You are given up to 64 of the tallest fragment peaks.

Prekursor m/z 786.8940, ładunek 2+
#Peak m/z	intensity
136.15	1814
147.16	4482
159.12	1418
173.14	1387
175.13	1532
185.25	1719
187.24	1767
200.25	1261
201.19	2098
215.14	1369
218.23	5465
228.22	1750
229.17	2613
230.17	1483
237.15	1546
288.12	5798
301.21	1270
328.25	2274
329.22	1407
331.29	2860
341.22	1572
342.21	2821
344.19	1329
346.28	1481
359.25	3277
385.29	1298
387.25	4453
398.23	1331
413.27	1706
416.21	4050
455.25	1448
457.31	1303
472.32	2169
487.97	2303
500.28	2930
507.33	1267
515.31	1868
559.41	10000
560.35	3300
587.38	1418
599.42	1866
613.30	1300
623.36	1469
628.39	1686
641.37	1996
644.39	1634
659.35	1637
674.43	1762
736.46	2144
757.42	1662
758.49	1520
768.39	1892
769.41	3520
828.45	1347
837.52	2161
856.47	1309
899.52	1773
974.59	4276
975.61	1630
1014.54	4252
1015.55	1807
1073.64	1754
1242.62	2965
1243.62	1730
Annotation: 147.16 (y1 +K), 218.23 (y2 +A), 331.29 (y3 +I), 559.41 (y5 +PM), 674.43 (y6 +D), 837.52 (y7 +Y), 974.59 (y8 +H), 487.97 (y8^2+), 1073.64 (y9 +V), 173.14 (b2 +GD), 288.12 (b3 +D), 387.25 (b4 +V), 500.28 (b5 +L), 599.42 (b6 +V), 736.46 (b7 +H), 899.52 (b8 +Y), 1014.54 (b9 +D), 1242.62 (b11 +PM), 200.25 (y2-18), 201.19 (y2-17), 359.25 (a4), 472.32 (a5), 136.15 (Y immonium), 560.35 (y5 M+1), 975.61 (y8 M+1), 1015.55 (b9 M+1), 1243.62 (b11 M+1)
Sequence: GDDVLVHYDPMIAK
How sure: 99%
Modifications: none | Elemental formula: C70H109N17O22S | Monoisotopic mass: 1571.7654 Da | Error: +5.1 ppm | From protein: 3-methylcrotonyl-CoA carboxylase, putative (Tb08.10K10.840, Q57YQ4) | Protein positions: 396-409 | Protein's organism: Trypanosoma brucei | Precursor neutral mass: 1571.773 Da

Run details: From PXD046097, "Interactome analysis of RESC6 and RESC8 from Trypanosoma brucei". This sample is of Trypanosoma brucei origin. Sample details: strain: procyclic form 29-13; material: mitochondrial extract; extract: streptavidin pulldown of biotinylated proteins; genotype: RESC8-TurboID, RESC14 RNAi. Peptides were generated by digestion with trypsin. Spectra were acquired by HCD fragmentation; the instrument was Orbitrap Fusion Lumos. Fragment m/z values are accurate only to about 0.5.